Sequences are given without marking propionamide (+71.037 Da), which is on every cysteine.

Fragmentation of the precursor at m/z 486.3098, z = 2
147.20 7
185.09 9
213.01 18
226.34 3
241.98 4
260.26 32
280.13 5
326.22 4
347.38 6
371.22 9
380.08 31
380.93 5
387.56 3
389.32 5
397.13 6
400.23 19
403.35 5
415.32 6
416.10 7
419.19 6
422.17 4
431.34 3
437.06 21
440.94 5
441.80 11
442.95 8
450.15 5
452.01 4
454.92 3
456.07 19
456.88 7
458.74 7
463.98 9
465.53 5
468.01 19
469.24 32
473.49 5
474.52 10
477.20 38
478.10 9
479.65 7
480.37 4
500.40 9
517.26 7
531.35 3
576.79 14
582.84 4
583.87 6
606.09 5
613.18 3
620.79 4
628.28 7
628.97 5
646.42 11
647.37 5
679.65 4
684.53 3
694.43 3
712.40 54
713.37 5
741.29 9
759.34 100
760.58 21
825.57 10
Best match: VILEKEIK 0.99
Molecular formula: C45H82N10O13; Calculated monoisotopic mass: 970.6063 Da; Intensity explained: 54%; Bond coverage: 6 of 7; Neutral mass: 970.605 Da; Order taken from the database: V1-I2
Assignments: 147.20 y1 | 260.26 y2 | 389.32 y3 | 517.26 y4 | 646.42 y5 | 759.34 y6 | 380.08 y6 2+ | 213.01 b2 | 326.22 b3 | 712.40 b6 | 825.57 b7 | 500.40 y4-NH3 | 628.28 y5-H2O | 694.43 b6-H2O | 185.09 a2 | 371.22 y3-H2O or y6-H2O 2+ | 437.06 y7 2+ or b4-H2O | 477.20 p-H2O 2+ | 647.37 y5 isotope | 713.37 b6 isotope

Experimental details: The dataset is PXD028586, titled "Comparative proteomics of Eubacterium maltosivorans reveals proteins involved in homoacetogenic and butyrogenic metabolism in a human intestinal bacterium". Sample from Eubacterium maltosivorans. Sample details: material: cells; time: late exponential phase. The protein sample was treated with trypsin for digestion. Note that the data were acquired on LTQ Orbitrap with CID fragmentation. MS2 resolution: low (0.5 m/z tolerance).